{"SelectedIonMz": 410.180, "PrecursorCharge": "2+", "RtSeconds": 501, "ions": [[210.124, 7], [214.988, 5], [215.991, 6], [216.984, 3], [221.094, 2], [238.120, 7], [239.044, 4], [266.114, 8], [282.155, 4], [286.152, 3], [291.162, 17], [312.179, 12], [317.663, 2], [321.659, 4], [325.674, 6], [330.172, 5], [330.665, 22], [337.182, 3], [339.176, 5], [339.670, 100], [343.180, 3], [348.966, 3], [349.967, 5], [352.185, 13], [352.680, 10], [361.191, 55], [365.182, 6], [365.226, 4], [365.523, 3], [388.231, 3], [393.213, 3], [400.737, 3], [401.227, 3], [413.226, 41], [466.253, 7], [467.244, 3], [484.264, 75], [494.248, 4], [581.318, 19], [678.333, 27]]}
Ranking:
1. AS[Phospho]PATHR, probability 0.99
Share of listed intensity explained: 48%
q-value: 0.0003
Protein: Serine/arginine repetitive matrix protein 2 (SRRM2, Q9UQ35)
Position in protein: 1868-1874
Taxon: Homo sapiens
Stretches of unproven order: A1-S2, H6-R7
Fragment ions: 312.179 y(2); 413.226 y(3); 484.264 y(4); 581.318 y(5); 291.162 y(5)^2; 239.044 b(2); 466.253 y(4)-18; 282.155 y(5)-18^2; 325.674 y(6)-98^2; 238.120 b(3)-98; 361.191 prec-98^2

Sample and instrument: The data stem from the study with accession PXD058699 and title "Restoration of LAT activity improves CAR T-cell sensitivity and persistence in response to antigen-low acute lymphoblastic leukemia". The specimen is from Homo sapiens. The sample: strain: Jurkat (CD22BBz CAR clone) co-incubated with NALM6; material: cells; time: 15 min co-incubation; extract: phosphopeptides (TiO2 and Fe-NTA enrichment); fraction: high pH fraction 11. The peptides result from digestion with trypsin. The peptide ions were fragmented by HCD; the mass spectrometer was Q Exactive HF-X.